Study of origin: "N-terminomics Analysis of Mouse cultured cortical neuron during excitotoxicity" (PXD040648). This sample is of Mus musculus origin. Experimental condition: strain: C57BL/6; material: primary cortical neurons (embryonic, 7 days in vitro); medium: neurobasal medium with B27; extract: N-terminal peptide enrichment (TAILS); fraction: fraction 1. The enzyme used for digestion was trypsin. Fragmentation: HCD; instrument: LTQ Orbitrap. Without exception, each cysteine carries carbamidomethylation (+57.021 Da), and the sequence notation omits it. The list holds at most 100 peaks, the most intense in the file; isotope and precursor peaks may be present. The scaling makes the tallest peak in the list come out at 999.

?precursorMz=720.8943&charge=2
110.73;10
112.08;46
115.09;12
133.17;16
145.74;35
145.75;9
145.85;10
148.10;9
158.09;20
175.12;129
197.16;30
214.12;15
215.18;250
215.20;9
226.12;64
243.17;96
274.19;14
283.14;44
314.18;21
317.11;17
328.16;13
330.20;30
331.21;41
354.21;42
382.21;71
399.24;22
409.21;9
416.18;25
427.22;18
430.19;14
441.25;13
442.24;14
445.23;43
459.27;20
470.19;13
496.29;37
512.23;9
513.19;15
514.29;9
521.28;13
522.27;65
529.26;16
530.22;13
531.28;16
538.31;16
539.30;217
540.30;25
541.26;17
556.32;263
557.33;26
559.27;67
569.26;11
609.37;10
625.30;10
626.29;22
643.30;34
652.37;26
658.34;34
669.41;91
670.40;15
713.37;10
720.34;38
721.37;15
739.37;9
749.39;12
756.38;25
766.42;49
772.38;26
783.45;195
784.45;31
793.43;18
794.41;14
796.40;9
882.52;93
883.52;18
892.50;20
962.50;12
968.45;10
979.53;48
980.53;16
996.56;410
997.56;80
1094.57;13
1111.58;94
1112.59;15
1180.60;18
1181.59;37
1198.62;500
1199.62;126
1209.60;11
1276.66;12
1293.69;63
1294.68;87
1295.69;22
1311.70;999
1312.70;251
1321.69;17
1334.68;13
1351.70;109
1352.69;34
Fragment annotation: 158.09 -> y1-NH3, 175.12 -> y1, 214.12 -> internal NV, 215.18 -> a2, 226.12 -> internal PQ, 243.17 -> b2, 274.19 -> y2, 283.14 -> internal PQG, 314.18 -> y3-NH3, 317.11 -> internal SDN, 328.16 -> internal NVN, 330.20 -> b3, 331.21 -> y3, 382.21 -> internal PQGV, 416.18 -> internal SDNV, 427.22 -> b4-H2O, 430.19 -> internal LSDN, 441.25 -> internal NVNL, 442.24 -> y4-NH3, 445.23 -> b4, 459.27 -> y4, 531.28 -> a5, 539.30 -> y5-NH3, 540.30 -> y5-NH3 iso1, 541.26 -> b5-H2O, 556.32 -> y5, 557.33 -> y5 iso1, 559.27 -> b5, 652.37 -> y6-NH3, 658.34 -> b6, 669.41 -> y6, 766.42 -> y7-NH3, 772.38 -> b7, 783.45 -> y7, 784.45 -> y7 iso1, 882.52 -> y8, 883.52 -> y8 iso1, 979.53 -> y9-NH3, 980.53 -> y9-NH3 iso1, 996.56 -> y9, 997.56 -> y9 iso1, 1094.57 -> y10-NH3, 1111.58 -> y10, 1112.59 -> y10 iso1, 1180.60 -> y11-H2O, 1181.59 -> y11-NH3, 1198.62 -> y11, 1199.62 -> y11 iso1, 1293.69 -> y12-H2O, 1294.68 -> y12-NH3, 1295.69 -> y12-NH3 iso1, 1311.70 -> y12, 1312.70 -> y12 iso1
Candidate: (+28.03)-TLSDNVNLPQGVR
Reliability: 0.90
Modified residues: dimethylation on the N-terminus; Molecular formula: C61H105N19O21; Theoretical neutral mass: 1439.7732 Da; Bond coverage: 12 of 12; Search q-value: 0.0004; From protein: Serine/threonine-protein kinase DCLK1 (Dclk1, Q9JLM8); Protein's organism: Mus musculus; Residues whose order the peaks leave open: none